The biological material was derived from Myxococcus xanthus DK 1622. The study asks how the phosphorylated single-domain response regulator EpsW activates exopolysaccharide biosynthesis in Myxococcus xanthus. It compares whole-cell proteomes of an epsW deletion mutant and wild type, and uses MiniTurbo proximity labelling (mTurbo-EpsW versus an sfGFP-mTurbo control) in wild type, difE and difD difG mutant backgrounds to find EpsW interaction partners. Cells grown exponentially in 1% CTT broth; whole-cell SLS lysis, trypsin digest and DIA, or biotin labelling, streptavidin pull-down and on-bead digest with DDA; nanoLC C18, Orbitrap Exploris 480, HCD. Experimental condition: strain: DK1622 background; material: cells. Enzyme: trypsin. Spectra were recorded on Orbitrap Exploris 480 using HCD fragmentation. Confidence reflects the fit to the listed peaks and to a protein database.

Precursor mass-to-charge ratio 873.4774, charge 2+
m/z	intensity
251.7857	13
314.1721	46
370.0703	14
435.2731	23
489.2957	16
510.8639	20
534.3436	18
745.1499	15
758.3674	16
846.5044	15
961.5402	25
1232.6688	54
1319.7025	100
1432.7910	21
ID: EALLSGDVDQALVLFR - 0.90
Modified residues: none
Calculated monoisotopic mass: 1744.9359 Da
Precursor error: +2.5 ppm
Matched intensity: 72%
Bonds covered: 6 of 15
Taxon: Myxococcus xanthus
Observed mass: 1744.940 Da
Residues the ladder does not order: E1-L3, G6-V8, D9-L12, L14-R16
Identified fragments: b_3 (314.1721); y_3 (435.2731); y_4 (534.3436); y_8 (961.5402); y_11 (1232.6688); y_12 (1319.7025); y_13 (1432.7910)